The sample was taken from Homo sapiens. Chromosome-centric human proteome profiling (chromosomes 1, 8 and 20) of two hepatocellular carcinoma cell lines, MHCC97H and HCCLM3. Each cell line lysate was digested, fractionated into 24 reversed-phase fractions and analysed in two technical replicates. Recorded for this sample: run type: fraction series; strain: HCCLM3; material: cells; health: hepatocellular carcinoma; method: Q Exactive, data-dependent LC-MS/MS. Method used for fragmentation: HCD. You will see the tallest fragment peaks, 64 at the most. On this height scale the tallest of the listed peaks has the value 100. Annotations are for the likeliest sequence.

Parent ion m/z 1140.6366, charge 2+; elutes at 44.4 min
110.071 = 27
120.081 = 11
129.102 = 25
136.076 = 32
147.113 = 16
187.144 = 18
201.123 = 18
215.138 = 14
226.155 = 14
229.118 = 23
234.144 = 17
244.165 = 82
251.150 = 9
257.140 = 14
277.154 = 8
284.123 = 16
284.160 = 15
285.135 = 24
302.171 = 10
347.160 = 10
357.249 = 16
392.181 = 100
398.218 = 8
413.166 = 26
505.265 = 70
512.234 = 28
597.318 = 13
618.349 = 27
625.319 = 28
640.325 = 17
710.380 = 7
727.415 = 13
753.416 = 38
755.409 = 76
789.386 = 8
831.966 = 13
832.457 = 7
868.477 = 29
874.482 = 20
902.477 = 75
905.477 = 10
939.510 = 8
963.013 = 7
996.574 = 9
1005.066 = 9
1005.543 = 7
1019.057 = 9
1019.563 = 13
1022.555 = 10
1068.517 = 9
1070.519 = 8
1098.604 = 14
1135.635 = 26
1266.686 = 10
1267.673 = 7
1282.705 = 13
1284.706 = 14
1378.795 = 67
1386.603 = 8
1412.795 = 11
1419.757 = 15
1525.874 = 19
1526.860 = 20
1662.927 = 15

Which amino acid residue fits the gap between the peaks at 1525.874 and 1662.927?
With a residue mass of 137.059, histidine (H) matches the gap of 137.053.

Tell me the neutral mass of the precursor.
2279.259 Da, from (m/z − 1.00728) × 2.

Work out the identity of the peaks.
110.071 imm H; 120.081 imm F; 129.102 y1-H2O; 136.076 imm Y; 147.113 y1; 201.123 a2; 226.155 y2-H2O; 229.118 b2; 244.165 y2; 251.150 IH internal; 257.140 HF-CO internal; 277.154 LY internal; 284.123 PGE internal; 284.160 PVS internal; 285.135 HF internal; 357.249 y3; 392.181 b3; 398.218 IHF internal; 413.166 PGEE internal; 505.265 b4; 512.234 PGEEV internal; 618.349 b5; 625.319 PGEEVI internal; 727.415 a6; 753.416 y7-H2O; 755.409 b6; 831.966 y15^2+; 868.477 y8; 874.482 a7; 902.477 b7; 996.574 y9; 1019.057 b18^2+; 1019.563 b18^2+ 13C; 1098.604 b9; 1266.686 b11-H2O; 1284.706 b11; 1378.795 y13; 1412.795 b12; 1525.874 y14; 1662.927 y15

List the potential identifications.
DLYLIHFPVSVKPGEEVIPK
Match probability: 99%

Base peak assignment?
m/z 392.181 is labelled b3, which refers to the first 3 residues (DLY), charge 1+.